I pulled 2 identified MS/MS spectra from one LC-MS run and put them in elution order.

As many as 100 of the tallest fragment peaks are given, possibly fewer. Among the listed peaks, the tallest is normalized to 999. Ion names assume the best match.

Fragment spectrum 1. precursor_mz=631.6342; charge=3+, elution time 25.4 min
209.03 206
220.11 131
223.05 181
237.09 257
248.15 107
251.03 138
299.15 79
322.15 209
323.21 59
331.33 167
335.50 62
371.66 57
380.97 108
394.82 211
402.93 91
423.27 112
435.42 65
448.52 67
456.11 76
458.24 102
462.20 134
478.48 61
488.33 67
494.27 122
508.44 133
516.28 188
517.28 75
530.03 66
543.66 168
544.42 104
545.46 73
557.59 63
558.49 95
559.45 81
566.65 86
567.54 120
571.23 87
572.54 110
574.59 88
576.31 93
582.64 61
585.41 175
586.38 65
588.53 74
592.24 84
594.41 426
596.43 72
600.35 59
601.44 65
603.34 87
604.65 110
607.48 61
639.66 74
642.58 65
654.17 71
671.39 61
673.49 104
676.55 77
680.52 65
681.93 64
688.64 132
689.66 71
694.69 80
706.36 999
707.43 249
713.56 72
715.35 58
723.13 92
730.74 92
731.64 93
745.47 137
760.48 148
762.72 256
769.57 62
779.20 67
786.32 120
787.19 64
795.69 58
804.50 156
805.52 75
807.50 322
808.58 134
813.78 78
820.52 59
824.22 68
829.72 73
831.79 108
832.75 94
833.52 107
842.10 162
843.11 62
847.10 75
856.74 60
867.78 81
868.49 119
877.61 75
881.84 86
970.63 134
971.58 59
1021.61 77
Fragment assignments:
y2	322.15
y6	706.36
y7	807.50
y8	970.63
y9(2+)	567.54
b6	760.48
b6(2+)	380.97
b9(2+)	594.41
y4 or b4	508.44
y6 isotope	707.43
y7 isotope	808.58
y8 isotope	971.58
Best candidate: HIKEHDYYTPTGEFR - 95%
Monoisotopic mass: 1891.8853 Da
Precursor mass error: -2.4 ppm

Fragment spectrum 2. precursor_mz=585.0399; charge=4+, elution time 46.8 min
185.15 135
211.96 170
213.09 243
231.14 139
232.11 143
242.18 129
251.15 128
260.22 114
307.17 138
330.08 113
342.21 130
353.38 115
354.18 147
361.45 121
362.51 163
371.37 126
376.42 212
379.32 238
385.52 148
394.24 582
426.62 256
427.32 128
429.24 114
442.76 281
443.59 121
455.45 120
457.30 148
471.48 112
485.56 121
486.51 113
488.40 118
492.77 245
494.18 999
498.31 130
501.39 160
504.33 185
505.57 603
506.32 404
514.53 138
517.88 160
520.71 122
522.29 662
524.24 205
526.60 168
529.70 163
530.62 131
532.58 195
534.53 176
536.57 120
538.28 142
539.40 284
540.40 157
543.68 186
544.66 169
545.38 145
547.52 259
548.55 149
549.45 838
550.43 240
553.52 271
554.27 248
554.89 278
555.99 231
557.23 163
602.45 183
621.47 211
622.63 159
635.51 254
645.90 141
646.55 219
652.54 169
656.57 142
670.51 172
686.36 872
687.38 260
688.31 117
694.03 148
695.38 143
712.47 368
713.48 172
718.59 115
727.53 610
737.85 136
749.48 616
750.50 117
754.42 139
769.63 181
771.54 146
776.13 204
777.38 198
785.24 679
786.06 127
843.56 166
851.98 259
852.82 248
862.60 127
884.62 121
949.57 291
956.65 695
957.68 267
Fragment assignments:
y2	307.17
y3	394.24
y4	522.29
y6	749.48
y7	862.60
y8	949.57
y11(2+)	645.90
y12(2+)	727.53
y13(2+)	785.24
b2	242.18
b3	379.32
b6	670.51
b8	884.62
b15(2+)	851.98
y4-18	504.33
y6 isotope	750.50
Best candidate: IKHFGSVDYGFHSLNIQSC[Carbamidomethyl]K - 98%
Monoisotopic mass: 2336.1372 Da
Precursor mass error: -2.9 ppm

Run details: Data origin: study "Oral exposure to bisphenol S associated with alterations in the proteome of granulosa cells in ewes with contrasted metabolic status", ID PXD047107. Sample from Ovis aries. Experimental condition: strain: Ile-de-France; material: granulosa cells from preovulatory follicles; fraction: gel band 2. The digesting enzyme was trypsin. Data acquired on LTQ Orbitrap Velos. Expect fragment mass errors of up to 0.5 m/z.